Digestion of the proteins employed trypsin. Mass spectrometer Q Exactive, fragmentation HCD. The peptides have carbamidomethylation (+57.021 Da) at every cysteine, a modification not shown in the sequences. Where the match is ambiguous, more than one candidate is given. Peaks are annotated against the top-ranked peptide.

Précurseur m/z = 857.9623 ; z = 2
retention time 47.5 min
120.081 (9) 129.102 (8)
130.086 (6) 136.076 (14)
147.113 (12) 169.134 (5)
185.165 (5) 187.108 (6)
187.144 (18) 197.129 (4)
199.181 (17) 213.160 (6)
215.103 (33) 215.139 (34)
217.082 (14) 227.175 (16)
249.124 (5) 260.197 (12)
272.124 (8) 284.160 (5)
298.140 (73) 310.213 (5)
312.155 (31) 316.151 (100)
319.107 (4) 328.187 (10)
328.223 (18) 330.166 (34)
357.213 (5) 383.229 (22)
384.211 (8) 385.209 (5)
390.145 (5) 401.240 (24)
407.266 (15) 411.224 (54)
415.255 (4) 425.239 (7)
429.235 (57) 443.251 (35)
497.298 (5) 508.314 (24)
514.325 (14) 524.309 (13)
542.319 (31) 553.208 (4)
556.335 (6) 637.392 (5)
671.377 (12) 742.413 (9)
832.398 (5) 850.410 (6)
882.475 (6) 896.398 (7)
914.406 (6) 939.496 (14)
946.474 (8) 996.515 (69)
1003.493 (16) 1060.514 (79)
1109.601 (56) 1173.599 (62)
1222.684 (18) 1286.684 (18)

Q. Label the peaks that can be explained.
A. y1 at 147.113, y2 at 260.197, y3 at 407.266, y4 at 508.314, y5 at 671.377, y6 at 742.413, y8 at 946.474, y9 at 1003.493, y10 at 1060.514, y11 at 1173.599, y12 at 1286.684, b2 at 215.103, b3 at 316.151, b4 at 429.235, b5 at 542.319, y1-H2O at 129.102, y1-NH3 at 130.086, y8-CH4SO at 882.475, y9-CH4SO at 939.496, y10-CH4SO at 996.515, y11-CH4SO at 1109.601, y12-CH4SO at 1222.684, b3-H2O at 298.140, b4-H2O at 411.224, b5-H2O at 524.309, b6-H2O at 637.392, a2 at 187.108, a4 at 401.240, a5 at 514.325, int(TL-CO) at 187.144, int(TL-H2O) at 197.129, int(LI-CO) at 199.181, int(TL) at 215.139, int(DT) at 217.082, int(LI) at 227.175, int(TF) at 249.124, int(TLI-H2O) at 310.213, int(DTL-H2O) at 312.155, int(GGGM[+15.9949]) at 319.107, int(TLI) at 328.223, int(DTL) at 330.166, int(DTLI) at 443.251, imm(F) at 120.081, imm(Y) at 136.076

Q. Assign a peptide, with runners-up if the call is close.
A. VDTLIIGGGM[+15.9949]AYTFLK (99%)

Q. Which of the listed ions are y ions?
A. y1, y2, y3, y4, y5, y6, y8, y9, y10, y11 and y12.

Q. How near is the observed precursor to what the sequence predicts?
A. +5.2 ppm, based on a calculated m/z of 857.9578.

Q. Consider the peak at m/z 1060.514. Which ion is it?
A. Identity of m/z 1060.514: y10 - the last 10 residues (GGGMAYTFLK), charge 1+.